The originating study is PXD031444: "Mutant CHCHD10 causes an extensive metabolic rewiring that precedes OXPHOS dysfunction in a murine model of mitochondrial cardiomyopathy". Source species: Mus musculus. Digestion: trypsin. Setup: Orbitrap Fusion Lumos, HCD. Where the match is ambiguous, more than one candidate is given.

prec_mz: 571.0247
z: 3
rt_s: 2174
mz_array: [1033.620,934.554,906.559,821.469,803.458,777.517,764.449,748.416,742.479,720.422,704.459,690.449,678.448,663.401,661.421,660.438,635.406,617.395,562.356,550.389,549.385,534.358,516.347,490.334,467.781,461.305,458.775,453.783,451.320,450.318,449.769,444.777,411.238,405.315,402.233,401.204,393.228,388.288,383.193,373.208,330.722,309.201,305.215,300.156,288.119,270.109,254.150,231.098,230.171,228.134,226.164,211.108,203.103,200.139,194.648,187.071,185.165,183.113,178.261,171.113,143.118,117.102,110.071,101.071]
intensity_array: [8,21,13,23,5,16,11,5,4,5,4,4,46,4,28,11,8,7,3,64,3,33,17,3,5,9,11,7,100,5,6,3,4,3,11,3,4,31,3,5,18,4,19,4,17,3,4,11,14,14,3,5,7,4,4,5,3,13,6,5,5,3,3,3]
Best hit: TK[+304.2071]TEGLVQVK[+304.2071] - firm
Mods: a TMTpro tag on K2 and a TMTpro tag on K10
Organism: Mus musculus
Precursor neutral mass: 1710.052 Da
Order not shown by the fragments: T1-K2
Fragment assignments: 101.071 -> immonium Q | 143.118 -> internal-GL-CO | 171.113 -> internal-GL | 187.071 -> internal-EG | 200.139 -> internal-VQ-CO | 203.103 -> internal-TE-CO | 226.164 -> y1++ | 228.134 -> internal-VQ | 231.098 -> internal-TE | 270.109 -> internal-TEG-H2O | 288.119 -> internal-TEG | 300.156 -> internal-EGL | 305.215 -> tag ion | 309.201 -> b3-H2O++ | 401.204 -> internal-TEGL | 402.233 -> b5-H2O++ | 411.238 -> b5++ | 451.320 -> y1 | 458.775 -> b6-H2O++ | 467.781 -> b6++ | 516.347 -> b2-H2O | 534.358 -> b2 | 550.389 -> y2 | 617.395 -> b3-H2O | 635.406 -> b3 | 660.438 -> y3-H2O | 661.421 -> y3-NH3 | 663.401 -> internal-K[+304.2071]TE | 678.448 -> y3 | 720.422 -> internal-K[+304.2071]TEG | 764.449 -> b4 | 777.517 -> y4 | 803.458 -> b5-H2O | 821.469 -> b5 | 906.559 -> a6 | 934.554 -> b6 | 1033.620 -> b7